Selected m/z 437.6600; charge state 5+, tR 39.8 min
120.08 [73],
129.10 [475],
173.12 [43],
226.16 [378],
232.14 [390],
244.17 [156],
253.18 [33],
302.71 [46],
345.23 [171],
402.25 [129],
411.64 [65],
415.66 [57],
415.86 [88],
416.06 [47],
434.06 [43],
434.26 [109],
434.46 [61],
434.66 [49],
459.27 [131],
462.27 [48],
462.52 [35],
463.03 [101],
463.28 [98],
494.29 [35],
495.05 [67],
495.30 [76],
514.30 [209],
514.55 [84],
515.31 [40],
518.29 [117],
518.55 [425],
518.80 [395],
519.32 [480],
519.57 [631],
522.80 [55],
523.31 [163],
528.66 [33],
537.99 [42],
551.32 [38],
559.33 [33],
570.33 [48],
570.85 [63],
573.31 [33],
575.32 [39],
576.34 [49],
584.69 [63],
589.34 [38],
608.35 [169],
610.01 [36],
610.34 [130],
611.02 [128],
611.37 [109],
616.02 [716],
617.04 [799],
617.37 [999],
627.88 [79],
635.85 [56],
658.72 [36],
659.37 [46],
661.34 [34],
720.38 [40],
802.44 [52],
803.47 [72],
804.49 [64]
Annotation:
616.02 → y18+++
232.14 → y2
345.23 → y3
459.27 → y5
402.25 → y4
518.29 → y15+++
434.26 → precursor-NH3^5
120.08 → immonium F
570.85 → b11++
434.46 → precursor-NH3^5 M+1
635.85 → y12++
522.80 → y10++
434.66 → precursor-NH3^5 M+2
434.06 → precursor-H2O^5
173.12 → y3++
537.99 → b15+++
720.38 → y7
551.32 → y16+++
658.72 → y19+++
573.31 → y6
Candidates, best first:
1. LPKPPVGPKPEPKVFNGGLGR [almost certain, 99%]
PTMs: none; Chemical formula: C102H166N28O25; Calculated mass: 2183.2579 Da; Mass error: +2.6 ppm; Explained intensity: 25%; Bond coverage: 12 of 20; Protein match: Signal-transducing adaptor protein 2 (STAP2, Q9UGK3); Location: 348-368; Organism: Homo sapiens; Neutral mass: 2183.264 Da

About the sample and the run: Taxon: Homo sapiens. Digested with trypsin. Note that fragmentation was by HCD.